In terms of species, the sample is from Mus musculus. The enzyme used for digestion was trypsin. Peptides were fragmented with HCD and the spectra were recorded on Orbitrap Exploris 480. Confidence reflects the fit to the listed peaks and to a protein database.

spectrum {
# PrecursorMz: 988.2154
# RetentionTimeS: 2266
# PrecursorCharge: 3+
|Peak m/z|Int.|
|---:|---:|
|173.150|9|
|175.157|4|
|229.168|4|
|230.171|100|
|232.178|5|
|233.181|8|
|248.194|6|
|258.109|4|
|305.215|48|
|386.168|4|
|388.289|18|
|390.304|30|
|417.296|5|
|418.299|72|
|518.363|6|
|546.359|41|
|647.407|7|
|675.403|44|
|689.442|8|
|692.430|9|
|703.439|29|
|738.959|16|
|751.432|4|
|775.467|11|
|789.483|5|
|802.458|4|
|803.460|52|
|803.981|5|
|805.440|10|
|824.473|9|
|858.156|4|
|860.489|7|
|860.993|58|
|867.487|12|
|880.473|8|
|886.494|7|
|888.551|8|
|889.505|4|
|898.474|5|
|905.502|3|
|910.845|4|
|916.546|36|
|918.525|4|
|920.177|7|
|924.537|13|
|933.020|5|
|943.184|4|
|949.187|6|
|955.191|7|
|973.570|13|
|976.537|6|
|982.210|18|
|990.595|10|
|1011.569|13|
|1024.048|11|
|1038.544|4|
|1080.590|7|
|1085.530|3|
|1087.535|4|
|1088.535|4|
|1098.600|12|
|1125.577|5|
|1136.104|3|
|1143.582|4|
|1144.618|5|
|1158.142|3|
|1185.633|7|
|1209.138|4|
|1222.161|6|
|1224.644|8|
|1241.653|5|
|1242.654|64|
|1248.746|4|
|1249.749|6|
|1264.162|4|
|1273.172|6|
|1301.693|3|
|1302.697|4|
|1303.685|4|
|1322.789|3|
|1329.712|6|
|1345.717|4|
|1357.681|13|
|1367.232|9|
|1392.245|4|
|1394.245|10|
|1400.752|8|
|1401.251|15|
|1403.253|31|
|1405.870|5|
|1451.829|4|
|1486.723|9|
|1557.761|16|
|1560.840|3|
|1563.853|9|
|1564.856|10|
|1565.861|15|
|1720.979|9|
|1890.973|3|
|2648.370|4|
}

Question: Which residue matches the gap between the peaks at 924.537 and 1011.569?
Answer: Taking the difference yields 87.032, in agreement with serine (S), residue mass 87.032.

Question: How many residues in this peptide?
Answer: A total of 20 residues.

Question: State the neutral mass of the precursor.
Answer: 2961.624 Da, from (m/z − 1.00728) × 3.

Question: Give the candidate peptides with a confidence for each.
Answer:
* (+304.21)-LQEQLGK(+304.21)AEDGSSSK(+304.21)EGTSV: confident, 99%

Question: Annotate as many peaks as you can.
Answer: 924.537 -> y6, 1011.569 -> y7, 1098.600 -> y8, 1185.633 -> y9, 1242.654 -> y10, 1357.681 -> y11, 1486.723 -> y12, 1557.761 -> y13, 1024.048 -> y15²⁺, 1080.590 -> y16²⁺, 1144.618 -> y17²⁺, 1209.138 -> y18²⁺, 1273.172 -> y19²⁺, 418.299 -> b1, 546.359 -> b2, 675.403 -> b3, 803.460 -> b4, 916.546 -> b5, 973.570 -> b6, 1405.870 -> b7, 703.439 -> b7²⁺, 738.959 -> b8²⁺, 1720.979 -> b10, 860.993 -> b10²⁺, 889.505 -> b11²⁺, 933.020 -> b12²⁺, 976.537 -> b13²⁺, 1224.644 -> y10-H2O, 1136.104 -> y17-NH3²⁺, 1264.162 -> y19-H2O²⁺, 390.304 -> a1, 518.363 -> a2, 647.407 -> a3, 775.467 -> a4, 888.551 -> a5, 982.210 -> precursor-H2O³⁺, 258.109 -> int. QE, 386.168 -> int. QEQ, 305.215 -> whole tag